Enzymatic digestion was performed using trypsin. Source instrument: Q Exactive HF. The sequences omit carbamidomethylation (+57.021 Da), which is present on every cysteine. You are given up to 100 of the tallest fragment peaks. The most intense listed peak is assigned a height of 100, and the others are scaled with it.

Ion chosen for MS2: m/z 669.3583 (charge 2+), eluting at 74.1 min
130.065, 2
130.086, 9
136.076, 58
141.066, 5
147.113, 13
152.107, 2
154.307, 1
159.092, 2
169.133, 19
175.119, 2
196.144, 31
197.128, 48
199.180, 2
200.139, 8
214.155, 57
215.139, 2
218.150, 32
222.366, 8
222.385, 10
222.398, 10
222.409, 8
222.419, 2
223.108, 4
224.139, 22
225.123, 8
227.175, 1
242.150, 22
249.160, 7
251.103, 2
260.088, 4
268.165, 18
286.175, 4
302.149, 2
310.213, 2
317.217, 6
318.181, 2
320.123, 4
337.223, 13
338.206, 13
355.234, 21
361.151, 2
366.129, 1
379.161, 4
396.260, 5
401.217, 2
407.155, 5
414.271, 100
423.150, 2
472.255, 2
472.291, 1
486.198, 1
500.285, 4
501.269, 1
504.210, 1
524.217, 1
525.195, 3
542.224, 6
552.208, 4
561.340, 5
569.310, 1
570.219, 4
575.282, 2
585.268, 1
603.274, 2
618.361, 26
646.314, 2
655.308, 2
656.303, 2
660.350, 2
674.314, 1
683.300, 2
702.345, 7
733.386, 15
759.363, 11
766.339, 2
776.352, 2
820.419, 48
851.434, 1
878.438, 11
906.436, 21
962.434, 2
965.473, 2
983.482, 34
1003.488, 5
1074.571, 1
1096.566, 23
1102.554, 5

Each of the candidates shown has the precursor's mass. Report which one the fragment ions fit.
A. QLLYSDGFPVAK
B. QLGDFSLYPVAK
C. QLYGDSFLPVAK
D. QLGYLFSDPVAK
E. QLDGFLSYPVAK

Candidate A.

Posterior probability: 99%
Peak labels: y1 +K at 147.113 | y2 +A at 218.150 | y3 +V at 317.217 | y4 +P at 414.271 | y5 +F at 561.340 | y6 +G at 618.361 | y7 +D at 733.386 | y8 +S at 820.419 | y9 +Y at 983.482 | y10 +L at 1096.566 | b2 +QL at 242.150 | b3 +L at 355.234 | y1-NH3 at 130.086 | y2-H2O at 200.139 | y4-H2O at 396.260 | y9-H2O at 965.473 | b2-H2O at 224.139 | b2-NH3 at 225.123 | b3-H2O at 337.223 | b3-NH3 at 338.206 | b4-H2O at 500.285 | b4-NH3 at 501.269 | b6-H2O at 702.345 | b7-H2O at 759.363 | b8-H2O at 906.436 | b9-H2O at 1003.488 | b10-H2O at 1102.554 | a2 at 214.155 | parent-H2O^2+ at 660.350 | internal PV-CO at 169.133 | internal PV at 197.128 | internal LL-CO at 199.180 | internal YS-CO at 223.108 | internal LL at 227.175 | internal YS at 251.103 | internal SDG at 260.088 | internal PVA at 268.165 | internal GFP at 302.149 | internal DGF at 320.123 | internal YSD at 366.129 | internal GFPV at 401.217 | internal SDGF at 407.155 | internal YSDG at 423.150 | Imm-Y at 136.076